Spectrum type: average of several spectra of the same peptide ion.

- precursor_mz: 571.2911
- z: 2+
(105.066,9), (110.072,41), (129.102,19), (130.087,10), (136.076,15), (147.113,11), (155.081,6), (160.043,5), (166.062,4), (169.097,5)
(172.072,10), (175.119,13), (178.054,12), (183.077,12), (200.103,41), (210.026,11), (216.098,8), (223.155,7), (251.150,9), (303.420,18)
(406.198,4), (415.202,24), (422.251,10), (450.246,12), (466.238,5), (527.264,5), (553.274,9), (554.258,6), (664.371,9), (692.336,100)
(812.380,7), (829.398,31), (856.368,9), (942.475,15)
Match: AQIHPEQYR - 0.99
Modifications: none; Backbone bonds with an ion: 5 of 8; Order not shown by the fragments: A1-Q2, P5-E6, Q7-Y8
Fragment ions:
- 692.336: y5
- 200.103: b2
- 110.072: Imm-H
- 829.398: y6
- 415.202: y6 2+
- 136.076: Imm-Y
- 942.475: y7
- 175.119: y1
- 450.246: b4
- 183.077: b2-NH3
- 422.251: a4
- 251.150: int IH
- 223.155: int IH-CO
- 466.238: y3
- 527.264: y8-NH3 2+
- 406.198: y6-H2O 2+

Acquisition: In terms of species, the sample is from Escherichia coli. Peptide fragmentation: HCD.